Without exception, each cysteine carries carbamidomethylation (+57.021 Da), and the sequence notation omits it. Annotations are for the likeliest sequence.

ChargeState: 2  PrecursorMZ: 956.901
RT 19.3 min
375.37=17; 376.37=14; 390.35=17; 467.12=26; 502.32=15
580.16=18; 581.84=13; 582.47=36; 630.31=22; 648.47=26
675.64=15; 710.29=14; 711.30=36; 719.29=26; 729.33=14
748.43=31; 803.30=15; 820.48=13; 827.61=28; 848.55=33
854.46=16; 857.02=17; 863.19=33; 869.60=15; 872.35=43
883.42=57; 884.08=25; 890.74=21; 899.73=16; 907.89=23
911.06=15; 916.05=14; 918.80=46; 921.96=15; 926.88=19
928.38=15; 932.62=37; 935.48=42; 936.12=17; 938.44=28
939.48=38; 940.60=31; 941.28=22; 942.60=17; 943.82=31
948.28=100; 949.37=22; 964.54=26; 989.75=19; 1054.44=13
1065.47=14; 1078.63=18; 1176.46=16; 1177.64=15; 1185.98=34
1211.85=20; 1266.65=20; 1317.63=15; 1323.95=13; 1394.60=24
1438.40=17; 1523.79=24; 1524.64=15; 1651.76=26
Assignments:
948.28 precursor-H2O++
883.42 b16++
848.55 y7
748.43 b7
648.47 y5
1651.76 b15
719.29 y6
964.54 b9
1394.60 b13
1523.79 b14
630.31 y5-H2O or b6-NH3
1266.65 y11
1078.63 y9
390.35 y3
1176.46 b11-H2O
502.32 y4-NH3
1177.64 b11-H2O isotope
1065.47 b10
Peptide call: AVM(ox)AEETSETEAEEKNE
Confidence: very strong
Calculated monoisotopic mass: 1911.7891 Da | Cleavages seen: 11 of 16 | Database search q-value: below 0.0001 | Protein match: histidine kinase (B2M23_00505, A0AAC9W1I8) | Protein positions: 751-767 | Taxon: Eubacterium limosum | Precursor neutral mass: 1911.787 Da | Order not shown by the fragments: A1-E6

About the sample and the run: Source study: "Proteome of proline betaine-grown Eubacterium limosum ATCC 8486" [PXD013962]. Sample: Eubacterium limosum. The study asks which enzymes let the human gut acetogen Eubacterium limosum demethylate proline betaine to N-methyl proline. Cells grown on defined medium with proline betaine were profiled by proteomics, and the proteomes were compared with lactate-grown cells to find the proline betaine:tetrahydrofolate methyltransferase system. Sample details: strain: ATCC 8486; material: cells; medium: defined medium with 50 mM proline betaine; treatment: growth substrate proline betaine. Protease used: trypsin. Acquisition was done on Orbitrap Fusion. Fragment masses are of low resolution, good to about 0.5 m/z.